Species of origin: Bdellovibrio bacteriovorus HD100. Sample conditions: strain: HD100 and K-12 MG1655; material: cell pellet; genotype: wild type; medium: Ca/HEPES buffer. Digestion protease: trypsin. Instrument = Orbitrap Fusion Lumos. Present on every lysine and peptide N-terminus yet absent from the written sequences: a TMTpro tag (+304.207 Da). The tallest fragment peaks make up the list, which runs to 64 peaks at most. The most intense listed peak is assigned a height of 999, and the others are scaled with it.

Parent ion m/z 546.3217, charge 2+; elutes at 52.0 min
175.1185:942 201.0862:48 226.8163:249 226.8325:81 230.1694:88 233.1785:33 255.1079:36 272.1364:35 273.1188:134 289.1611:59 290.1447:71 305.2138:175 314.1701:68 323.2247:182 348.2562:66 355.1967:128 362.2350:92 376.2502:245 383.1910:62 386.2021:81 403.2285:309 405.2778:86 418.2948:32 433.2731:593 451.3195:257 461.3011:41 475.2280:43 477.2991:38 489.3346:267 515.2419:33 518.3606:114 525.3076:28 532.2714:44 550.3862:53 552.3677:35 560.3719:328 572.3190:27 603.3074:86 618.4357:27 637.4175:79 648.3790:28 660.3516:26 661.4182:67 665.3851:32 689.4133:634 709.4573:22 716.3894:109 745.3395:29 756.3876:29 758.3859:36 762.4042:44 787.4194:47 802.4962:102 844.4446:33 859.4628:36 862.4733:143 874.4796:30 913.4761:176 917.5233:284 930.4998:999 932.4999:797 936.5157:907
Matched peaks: y1 (175.1185) | y2-H2O (272.1364) | y2-NH3 (273.1188) | y2 (290.1447) | whole tag (305.2138) | int(LAE) (314.1701) | a1 (348.2562) | b1 (376.2502) | y3-NH3 (386.2021) | y3 (403.2285) | b2 (489.3346) | y4-NH3 (515.2419) | y4 (532.2714) | b3 (560.3719) | y5 (603.3074) | a4 (661.4182) | b4 (689.4133) | y6 (716.3894) | b5 (802.4962) | b6 (917.5233)
Peptide call: ALAEIDR (99%)
PTMs: only the fixed ones
Theoretical neutral mass: 1090.6307 Da
Precursor mass error: -1.7 ppm
Bonds covered: 6 of 6
Protein match: Uncharacterized protein (Bd1909, Q6MLU5)
Protein positions: 82-88